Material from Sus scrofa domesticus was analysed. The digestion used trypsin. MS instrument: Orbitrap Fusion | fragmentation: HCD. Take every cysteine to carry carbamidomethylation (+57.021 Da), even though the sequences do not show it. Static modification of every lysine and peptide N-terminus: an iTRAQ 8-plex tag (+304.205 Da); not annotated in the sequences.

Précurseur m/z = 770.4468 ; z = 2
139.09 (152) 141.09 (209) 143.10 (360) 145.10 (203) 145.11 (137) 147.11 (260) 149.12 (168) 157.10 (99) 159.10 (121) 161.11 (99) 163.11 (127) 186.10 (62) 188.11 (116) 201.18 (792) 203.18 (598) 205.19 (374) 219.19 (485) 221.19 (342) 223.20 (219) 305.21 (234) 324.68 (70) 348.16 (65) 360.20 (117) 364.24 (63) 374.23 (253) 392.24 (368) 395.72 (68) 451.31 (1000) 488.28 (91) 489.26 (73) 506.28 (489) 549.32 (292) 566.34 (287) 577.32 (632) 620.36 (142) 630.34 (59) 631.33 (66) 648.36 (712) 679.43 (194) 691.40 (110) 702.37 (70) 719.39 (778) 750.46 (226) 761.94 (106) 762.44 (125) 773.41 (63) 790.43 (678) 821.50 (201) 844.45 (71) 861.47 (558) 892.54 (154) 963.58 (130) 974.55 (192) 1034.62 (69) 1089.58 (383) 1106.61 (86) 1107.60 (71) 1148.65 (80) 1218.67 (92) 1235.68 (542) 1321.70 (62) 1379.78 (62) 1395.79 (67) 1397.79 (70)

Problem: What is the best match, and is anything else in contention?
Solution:
  SNAAAAALDK (99%)

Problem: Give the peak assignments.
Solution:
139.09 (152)[none] 141.09 (209)[none] 143.10 (360)[none] 145.10 (203)[none] 145.11 (137)[none] 147.11 (260)[none] 149.12 (168)[none] 157.10 (99)[none] 159.10 (121)[none] 161.11 (99)[none] 163.11 (127)[none] 186.10 (62)[none] 188.11 (116)[none] 201.18 (792)[none] 203.18 (598)[none] 205.19 (374)[none] 219.19 (485)[none] 221.19 (342)[none] 223.20 (219)[none] 305.21 (234)[none] 324.68 (70)[none] 348.16 (65)[none] 360.20 (117)[none] 364.24 (63)[a1] 374.23 (253)[none] 392.24 (368)[b1] 395.72 (68)[none] 451.31 (1000)[y1] 488.28 (91)[b2-H2O] 489.26 (73)[b2-NH3] 506.28 (489)[b2] 549.32 (292)[a3] 566.34 (287)[y2] 577.32 (632)[b3] 620.36 (142)[a4] 630.34 (59)[b4-H2O] 631.33 (66)[b4-NH3] 648.36 (712)[b4] 679.43 (194)[y3] 691.40 (110)[a5] 702.37 (70)[b5-NH3] 719.39 (778)[b5] 750.46 (226)[y4] 761.94 (106)[p-NH3++] 762.44 (125)[a6] 773.41 (63)[none] 790.43 (678)[b6] 821.50 (201)[y5] 844.45 (71)[b7-NH3] 861.47 (558)[b7] 892.54 (154)[y6] 963.58 (130)[y7] 974.55 (192)[b8] 1034.62 (69)[y8] 1089.58 (383)[b9] 1106.61 (86)[none] 1107.60 (71)[none] 1148.65 (80)[y9] 1218.67 (92)[none] 1235.68 (542)[none] 1321.70 (62)[none] 1379.78 (62)[none] 1395.79 (67)[none] 1397.79 (70)[none]